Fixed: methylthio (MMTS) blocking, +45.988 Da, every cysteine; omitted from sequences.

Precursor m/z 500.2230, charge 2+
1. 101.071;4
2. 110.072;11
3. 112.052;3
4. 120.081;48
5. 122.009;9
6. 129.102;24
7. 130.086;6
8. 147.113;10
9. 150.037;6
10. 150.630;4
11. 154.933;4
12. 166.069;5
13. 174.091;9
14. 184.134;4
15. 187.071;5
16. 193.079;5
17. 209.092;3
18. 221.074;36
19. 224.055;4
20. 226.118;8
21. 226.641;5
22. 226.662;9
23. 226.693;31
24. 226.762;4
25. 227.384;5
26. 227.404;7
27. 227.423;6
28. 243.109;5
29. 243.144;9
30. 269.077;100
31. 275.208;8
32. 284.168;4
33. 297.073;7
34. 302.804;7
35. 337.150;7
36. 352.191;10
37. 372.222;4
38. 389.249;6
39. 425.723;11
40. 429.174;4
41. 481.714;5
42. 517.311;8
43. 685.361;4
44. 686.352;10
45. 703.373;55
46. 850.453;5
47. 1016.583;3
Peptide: CFGEQNKK (secure, 99%)
Calculated mass: 998.4314 Da; Matched intensity: 64%; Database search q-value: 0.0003; Protein match: Aminoacyl tRNA synthase complex-interacting multifunctional protein 2 (AIMP2, Q13155); Precursor neutral mass: 998.431 Da
Assignments: {"101.071": "Q immonium", "120.081": "F immonium", "122.009": "a1", "129.102": "y1-H2O", "130.086": "y1-NH3", "147.113": "y1", "187.071": "GE internal", "243.109": "QN internal", "243.144": "NK internal", "269.077": "a2", "275.208": "y2", "297.073": "b2", "352.191": "y6++", "372.222": "y3-NH3", "389.249": "y3", "425.723": "y7++", "429.174": "GEQN internal", "517.311": "y4", "685.361": "y6-H2O", "686.352": "y6-NH3", "703.373": "y6", "850.453": "y7"}

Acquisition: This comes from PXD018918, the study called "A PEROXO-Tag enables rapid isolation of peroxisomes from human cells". Sample origin: Homo sapiens. Conditions of this sample: strain: HEK293T; material: whole-cell lysate; extract: none (whole-cell digest); pool: Control-PEROXO and HA-PEROXO cells combined, high pH fractionated. The proteins had been digested by trypsin. The data come from Q Exactive HF-X.